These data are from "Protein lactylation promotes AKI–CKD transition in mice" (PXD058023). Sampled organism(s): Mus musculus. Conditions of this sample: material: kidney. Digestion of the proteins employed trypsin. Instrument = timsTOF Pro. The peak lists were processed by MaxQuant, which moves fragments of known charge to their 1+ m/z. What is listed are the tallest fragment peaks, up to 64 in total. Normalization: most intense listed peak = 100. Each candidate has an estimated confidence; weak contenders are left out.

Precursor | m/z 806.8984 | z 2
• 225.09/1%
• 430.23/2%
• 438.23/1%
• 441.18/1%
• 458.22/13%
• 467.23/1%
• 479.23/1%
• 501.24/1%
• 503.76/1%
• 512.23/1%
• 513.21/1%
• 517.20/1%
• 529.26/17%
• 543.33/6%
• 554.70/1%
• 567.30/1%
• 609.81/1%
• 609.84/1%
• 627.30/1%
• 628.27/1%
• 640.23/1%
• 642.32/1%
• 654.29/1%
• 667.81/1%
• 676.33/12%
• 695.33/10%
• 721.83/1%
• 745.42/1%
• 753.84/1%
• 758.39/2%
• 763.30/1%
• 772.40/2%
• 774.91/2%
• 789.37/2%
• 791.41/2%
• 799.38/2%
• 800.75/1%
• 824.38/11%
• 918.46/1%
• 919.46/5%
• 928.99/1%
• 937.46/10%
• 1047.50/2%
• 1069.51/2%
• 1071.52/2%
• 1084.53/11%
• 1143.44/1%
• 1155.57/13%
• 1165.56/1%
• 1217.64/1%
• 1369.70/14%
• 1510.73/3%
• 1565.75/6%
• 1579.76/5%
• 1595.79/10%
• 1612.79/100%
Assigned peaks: 430.23: a3; 458.22: b3; 512.23: b4-17; 529.26: b4; 667.81: b11-18^2; 676.33: b5; 695.33: y6; 772.40: b6-17; 824.38: y7; 918.46: b7; 919.46: y8-18; 937.46: y8; 1047.50: b8; 1084.53: y9; 1155.57: y10; 1369.70: y11; 1612.79: parent
Potential peptides:
  DQK(hib)AFLEEGFTNK (probable, 90%)
Modifications: hydroxyisobutyrylation on K3
Molecular formula: C72H109N17O25
Calculated mass: 1611.7781 Da
Precursor mass error: +2.6 ppm
Matched intensity: 75%
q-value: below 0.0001
Organism: Mus musculus
Measured neutral mass: 1611.782 Da
Residues the ladder does not order: D1-Q2, G9-K13